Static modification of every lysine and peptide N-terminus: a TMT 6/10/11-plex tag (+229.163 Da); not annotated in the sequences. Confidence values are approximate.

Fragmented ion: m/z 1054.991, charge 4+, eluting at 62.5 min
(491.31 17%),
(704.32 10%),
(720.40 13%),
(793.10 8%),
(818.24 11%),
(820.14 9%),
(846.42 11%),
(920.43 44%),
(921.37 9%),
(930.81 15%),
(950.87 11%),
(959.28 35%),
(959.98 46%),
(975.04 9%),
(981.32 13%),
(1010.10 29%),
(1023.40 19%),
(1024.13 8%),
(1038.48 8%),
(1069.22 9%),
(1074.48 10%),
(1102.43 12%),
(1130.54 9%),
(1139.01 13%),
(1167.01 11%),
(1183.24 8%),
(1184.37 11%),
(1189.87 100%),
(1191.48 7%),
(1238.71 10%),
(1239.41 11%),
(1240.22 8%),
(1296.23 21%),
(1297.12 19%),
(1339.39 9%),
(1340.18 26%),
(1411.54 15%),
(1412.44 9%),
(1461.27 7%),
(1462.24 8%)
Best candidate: Q(-nh3)ISYNYSDLDQSNVTEETPEGEEHHPVADTENK (very low, 20%) or QISYN(-nh3)YSDLDQSNVTEETPEGEEHHPVADTENK (very low, 15%)
Positional isomers that this scan does not fully resolve.
Ion assignments for the first candidate:
y4 720.40
y8 1102.43
y9 1239.41
y13++ 846.42
y15++ 959.28
y16++ 1010.10
y17++ 1074.48
y18++ 1139.01
y21++ 1296.23
y22++ 1339.39
y24++ 1461.27
b4 704.32
b6 981.32
b6++ 491.31
b8 1183.24
b10 1411.54
b14++ 920.43
y19++ or b19-H2O++ 1189.87
y9 iso1 1240.22
b10 iso1 1412.44

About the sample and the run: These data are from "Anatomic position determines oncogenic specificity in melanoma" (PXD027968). Species sampled: Homo sapiens. Digestion of the proteins employed trypsin. Instrument = Orbitrap Fusion Lumos; fragmentation = CID. Fragment masses are of low resolution, good to about 0.5 m/z.